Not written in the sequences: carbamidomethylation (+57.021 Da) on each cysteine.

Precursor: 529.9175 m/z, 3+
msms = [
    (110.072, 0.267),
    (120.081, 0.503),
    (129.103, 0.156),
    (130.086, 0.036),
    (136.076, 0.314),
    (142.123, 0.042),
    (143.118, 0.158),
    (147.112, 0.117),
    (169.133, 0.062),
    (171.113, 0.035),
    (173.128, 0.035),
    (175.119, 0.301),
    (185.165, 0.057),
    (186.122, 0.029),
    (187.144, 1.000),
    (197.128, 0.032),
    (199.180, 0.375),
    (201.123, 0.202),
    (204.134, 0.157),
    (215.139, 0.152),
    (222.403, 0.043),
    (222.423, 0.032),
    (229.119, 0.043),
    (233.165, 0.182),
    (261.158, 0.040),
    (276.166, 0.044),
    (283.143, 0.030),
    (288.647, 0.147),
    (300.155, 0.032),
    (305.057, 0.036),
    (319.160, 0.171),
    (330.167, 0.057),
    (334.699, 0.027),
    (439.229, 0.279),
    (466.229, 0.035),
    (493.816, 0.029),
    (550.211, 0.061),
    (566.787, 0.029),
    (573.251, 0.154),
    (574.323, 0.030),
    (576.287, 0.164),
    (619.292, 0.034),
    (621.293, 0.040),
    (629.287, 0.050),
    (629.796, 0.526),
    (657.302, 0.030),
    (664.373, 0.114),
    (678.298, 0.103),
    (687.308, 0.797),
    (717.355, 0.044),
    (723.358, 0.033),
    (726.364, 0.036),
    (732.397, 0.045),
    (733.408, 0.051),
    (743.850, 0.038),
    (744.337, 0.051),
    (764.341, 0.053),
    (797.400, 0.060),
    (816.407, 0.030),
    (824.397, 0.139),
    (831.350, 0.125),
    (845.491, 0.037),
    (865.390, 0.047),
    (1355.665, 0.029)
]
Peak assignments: 175.119 y(1), 276.166 y(2), 439.229 y(3), 576.287 y(4), 288.647 y(4)(2+), 723.358 y(5), 824.397 y(6), 573.251 y(9)(2+), 629.796 y(10)(2+), 687.308 y(11)(2+), 743.850 y(12)(2+), 215.139 b(2), 330.167 b(3), 764.341 b(7), 865.390 b(8), 678.298 y(11)-H2O(2+), 197.128 b(2)-H2O, 187.144 a(2), 173.128 internal IS-CO, 201.123 internal IS, 229.119 internal ID, 110.072 imm. H, 120.081 imm. F, 136.076 imm. Y
Best candidate: TIDISPDTFHYTR with a sodium ion in place of a proton (+21.982 Da); the site is not settled (90%)
Protein: Aldehyde dehydrogenase (SMACR_08869, A0A8S8ZEQ2)
Location: 141-153
Protein's organism: Sordaria macrospora

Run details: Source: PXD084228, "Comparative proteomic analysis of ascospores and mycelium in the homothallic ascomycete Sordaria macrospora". The sample was obtained from Sordaria macrospora. Experimental condition: genotype: wild type; medium: SWG medium. Proteins were proteolysed with trypsin. Spectra were acquired by HCD fragmentation; the instrument was Q Exactive HF.